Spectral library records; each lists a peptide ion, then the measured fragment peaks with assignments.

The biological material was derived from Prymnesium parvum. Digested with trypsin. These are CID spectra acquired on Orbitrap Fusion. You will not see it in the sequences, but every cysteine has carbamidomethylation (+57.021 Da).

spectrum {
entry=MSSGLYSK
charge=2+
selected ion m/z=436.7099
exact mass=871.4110
质荷比,相对强度,归属
143.070,1,
146.143,12,
147.113,1,y1
171.129,1,
173.153,2,
174.058,1,
175.167,5,
176.127,1,
191.115,22,
201.135,10,
209.120,1,
218.731,1,
219.110,36,
234.153,4,y2
262.161,1,
288.154,4,
306.095,2,
318.685,23,
327.692,2,
345.171,1,
350.204,2,
353.166,1,
362.205,1,
372.278,1,
374.247,2,
394.301,2,
394.780,1,
397.204,6,y3
400.189,1,
401.256,3,
404.344,2,
409.673,2,
412.758,8,
415.050,2,
418.184,3,
418.779,68,
419.318,11,
419.879,2,
424.673,1,
427.238,12,
427.744,53,
430.032,2,
430.547,2,
442.286,3,
443.313,1,
476.155,2,
510.328,2,
523.313,2,
567.307,11,y5
636.057,1,
636.402,12,
639.323,2,
654.412,100,
664.315,2,
688.345,1,
705.376,8,
708.323,2,b7-18
723.371,3,y7-18
726.360,2,
741.376,84,y7
742.108,4,
751.426,3,
}
Confidence: 0.99

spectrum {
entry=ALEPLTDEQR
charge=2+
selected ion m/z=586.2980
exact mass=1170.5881
质荷比,相对强度,归属
185.144,16,
207.186,8,
216.131,1,
234.095,6,
235.102,9,
286.142,2,y2-17
303.188,2,y2
314.173,21,b3
363.174,7,
370.066,1,
381.245,6,
423.250,2,
429.719,30,y7(2+)
432.224,5,y3
438.293,18,
450.202,3,
460.253,12,
460.787,1,
469.264,22,
476.699,1,
485.255,5,y8-18(2+)
494.218,23,
496.270,2,
504.751,3,
524.368,4,
546.242,1,
547.246,8,y4
551.281,4,
558.329,2,
559.268,2,
564.284,4,
567.658,1,
568.196,6,
568.748,3,
569.298,2,
576.639,2,
576.952,2,
577.309,27,precursor-18(2+)
577.799,12,precursor-17(2+)
604.218,3,
608.391,8,
625.401,4,
648.291,10,y5
689.367,1,
716.424,2,
717.363,3,
722.419,9,
734.376,2,
761.370,2,y6
791.429,2,
792.401,1,
809.425,34,
858.465,100,y7
859.195,4,
869.417,1,b8
920.481,6,
921.440,4,
937.468,21,
938.008,1,
938.440,5,
987.482,9,y8
997.495,1,b9
1008.496,5,
1025.437,1,
}
Confidence: 0.99